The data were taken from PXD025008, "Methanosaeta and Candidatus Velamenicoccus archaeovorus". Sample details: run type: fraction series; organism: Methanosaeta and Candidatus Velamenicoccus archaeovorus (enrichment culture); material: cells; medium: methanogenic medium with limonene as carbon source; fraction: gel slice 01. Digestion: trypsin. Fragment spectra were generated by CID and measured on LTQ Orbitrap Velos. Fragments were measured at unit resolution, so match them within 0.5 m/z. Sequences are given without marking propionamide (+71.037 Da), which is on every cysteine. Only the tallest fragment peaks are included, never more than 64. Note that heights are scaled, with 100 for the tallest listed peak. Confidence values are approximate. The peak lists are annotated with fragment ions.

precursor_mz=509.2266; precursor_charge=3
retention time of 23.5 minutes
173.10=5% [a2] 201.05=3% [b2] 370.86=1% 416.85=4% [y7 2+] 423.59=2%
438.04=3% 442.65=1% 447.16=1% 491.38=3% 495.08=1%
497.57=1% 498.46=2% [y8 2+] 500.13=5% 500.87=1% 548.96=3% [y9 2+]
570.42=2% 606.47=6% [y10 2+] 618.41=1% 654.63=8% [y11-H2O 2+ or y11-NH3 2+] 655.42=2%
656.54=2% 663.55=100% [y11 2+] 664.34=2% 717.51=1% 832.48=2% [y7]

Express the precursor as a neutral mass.
Subtract 1.00728 from the m/z and multiply the result by 3: 1524.658 Da.

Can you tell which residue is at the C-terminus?
R, arginine.

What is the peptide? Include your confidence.
SINDTYGHQYGDR - 0.99

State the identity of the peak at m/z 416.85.
The peak at m/z 416.85 is the ion y7 2+, which here means the last 7 residues (GHQYGDR), charge 2+.

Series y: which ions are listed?
y7, y8, y9, y10 and y11.